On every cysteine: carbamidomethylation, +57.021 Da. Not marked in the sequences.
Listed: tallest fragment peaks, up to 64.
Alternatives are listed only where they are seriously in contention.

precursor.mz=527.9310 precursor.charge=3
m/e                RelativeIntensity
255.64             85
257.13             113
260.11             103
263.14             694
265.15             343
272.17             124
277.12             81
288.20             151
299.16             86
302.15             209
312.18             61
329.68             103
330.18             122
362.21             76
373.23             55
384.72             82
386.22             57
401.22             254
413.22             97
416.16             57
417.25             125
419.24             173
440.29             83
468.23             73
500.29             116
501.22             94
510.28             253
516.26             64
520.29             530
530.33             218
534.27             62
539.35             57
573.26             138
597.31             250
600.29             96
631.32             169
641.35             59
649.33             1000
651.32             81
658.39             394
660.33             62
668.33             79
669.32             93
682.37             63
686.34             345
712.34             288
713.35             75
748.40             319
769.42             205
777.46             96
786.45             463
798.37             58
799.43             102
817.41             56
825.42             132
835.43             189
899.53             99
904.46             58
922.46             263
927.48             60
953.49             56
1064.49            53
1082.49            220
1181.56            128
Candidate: AVMVVCSSVETFRP (0.99)
Explained intensity: 39%
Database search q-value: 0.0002
Protein: Myo-inositol-1-phosphate synthase (MXAN_0452, Q1DF51)
Protein positions: 163-176
Neutral mass: 1580.771 Da
Specificity: one end was not made by the enzyme
Residues whose order the peaks leave open: A1-M3, R13-P14
Annotated peaks:
ion	m/z
y2	272.17
b3	302.15
internal VMV	330.18
a4	373.23
b4	401.22
y3	419.24
b5	500.29
y4	520.29
internal ETFR	534.27
y5-H2O	631.32
y5	649.33
b6	660.33
y6	748.40
y7-H2O	817.41
y7	835.43
y8-H2O	904.46
y8	922.46
y9-H2O	1064.49
y9	1082.49
y10	1181.56

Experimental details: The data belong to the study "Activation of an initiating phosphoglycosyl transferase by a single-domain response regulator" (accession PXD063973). Derived from Myxococcus xanthus DK 1622. Sample details: strain: DK1622 background; material: cells. The proteins had been digested by trypsin. Run on Orbitrap Exploris 480, fragmented with HCD.